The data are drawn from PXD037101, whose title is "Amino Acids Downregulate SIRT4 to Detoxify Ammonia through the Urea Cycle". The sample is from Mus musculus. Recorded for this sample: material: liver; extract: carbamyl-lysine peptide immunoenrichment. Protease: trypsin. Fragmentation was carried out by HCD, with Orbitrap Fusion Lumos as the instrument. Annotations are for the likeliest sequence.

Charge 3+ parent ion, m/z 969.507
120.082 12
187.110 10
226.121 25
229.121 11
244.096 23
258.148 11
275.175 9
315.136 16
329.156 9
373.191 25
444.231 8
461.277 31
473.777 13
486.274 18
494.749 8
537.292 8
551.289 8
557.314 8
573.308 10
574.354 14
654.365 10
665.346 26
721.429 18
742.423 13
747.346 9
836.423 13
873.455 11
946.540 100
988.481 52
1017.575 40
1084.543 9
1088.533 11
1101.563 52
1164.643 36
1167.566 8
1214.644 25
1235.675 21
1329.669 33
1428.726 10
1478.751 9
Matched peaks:
| m/z | ion |
|---|---|
| 275.175 | y2 |
| 461.277 | y4 |
| 574.354 | y5 |
| 721.429 | y6 |
| 946.540 | y8 |
| 473.777 | y8 2+ |
| 1017.575 | y9 |
| 1164.643 | y10 |
| 1235.675 | y11 |
| 1478.751 | y13 |
| 742.423 | b7 |
| 873.455 | b8 |
| 988.481 | b9 |
| 494.749 | b9 2+ |
| 1101.563 | b10 |
| 551.289 | b10 2+ |
| 1214.644 | b11 |
| 1329.669 | b12 |
| 665.346 | b12 2+ |
| 1428.726 | b13 |
| 836.423 | b15 2+ |
| 258.148 | y2-NH3 |
| 1084.543 | b10-NH3 |
| 187.110 | internal-SV |
| 226.121 | internal-PQ |
| 229.121 | internal-DL |
| 244.096 | internal-NE |
| 373.191 | internal-PQF |
| 486.274 | internal-PQFL |
| 573.308 | internal-PQFLS |
| 120.082 | immonium F |
Candidates:
1. AGLSLK(+57.02)DMDLIDVNEAFAPQFLSVQK | 65%